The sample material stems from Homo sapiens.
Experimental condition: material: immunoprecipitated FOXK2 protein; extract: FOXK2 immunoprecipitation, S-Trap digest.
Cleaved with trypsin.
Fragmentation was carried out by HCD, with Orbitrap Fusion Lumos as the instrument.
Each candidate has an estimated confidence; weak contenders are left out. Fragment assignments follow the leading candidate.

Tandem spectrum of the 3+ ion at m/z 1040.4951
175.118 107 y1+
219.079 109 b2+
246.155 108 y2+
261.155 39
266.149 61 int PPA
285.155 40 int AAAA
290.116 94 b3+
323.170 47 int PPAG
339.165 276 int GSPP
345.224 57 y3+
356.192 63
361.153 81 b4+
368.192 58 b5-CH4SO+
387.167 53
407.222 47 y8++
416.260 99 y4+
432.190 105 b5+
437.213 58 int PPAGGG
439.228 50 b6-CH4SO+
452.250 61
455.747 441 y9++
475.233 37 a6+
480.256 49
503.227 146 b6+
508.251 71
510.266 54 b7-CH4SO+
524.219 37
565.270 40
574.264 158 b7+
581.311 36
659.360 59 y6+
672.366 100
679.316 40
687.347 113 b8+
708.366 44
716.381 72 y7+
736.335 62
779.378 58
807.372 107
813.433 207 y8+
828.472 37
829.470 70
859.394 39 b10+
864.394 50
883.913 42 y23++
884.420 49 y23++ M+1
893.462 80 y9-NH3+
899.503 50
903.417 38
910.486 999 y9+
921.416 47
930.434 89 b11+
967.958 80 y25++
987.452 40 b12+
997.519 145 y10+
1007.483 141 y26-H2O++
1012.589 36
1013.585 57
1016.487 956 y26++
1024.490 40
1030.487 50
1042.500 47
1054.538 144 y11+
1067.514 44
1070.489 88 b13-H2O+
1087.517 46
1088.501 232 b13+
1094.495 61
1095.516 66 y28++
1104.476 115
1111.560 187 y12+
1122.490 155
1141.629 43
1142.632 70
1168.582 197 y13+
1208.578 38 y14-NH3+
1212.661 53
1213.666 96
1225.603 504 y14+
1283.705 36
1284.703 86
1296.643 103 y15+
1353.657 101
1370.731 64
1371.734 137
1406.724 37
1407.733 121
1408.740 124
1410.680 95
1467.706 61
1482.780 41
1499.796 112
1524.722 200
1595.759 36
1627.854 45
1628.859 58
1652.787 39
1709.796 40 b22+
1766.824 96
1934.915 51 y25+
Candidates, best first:
* M[Oxidation]AAAAAALS[Formyl]GAGTPPAGGGAGGGGAGGGGSPPGGWAVAR, 85%
Mods: oxidation on M1 and formylation on S9; Precursor mass error: -0.1 ppm; Bonds covered: 28 of 38; Protein: Forkhead box protein K2 (FOXK2, Q01167); Position in protein: 1-39; Protein's organism: Homo sapiens; Precursor neutral mass: 3118.463 Da; Order taken from the database: M1-A2, S9-G10, P15-A16, G17-G22, G34-W35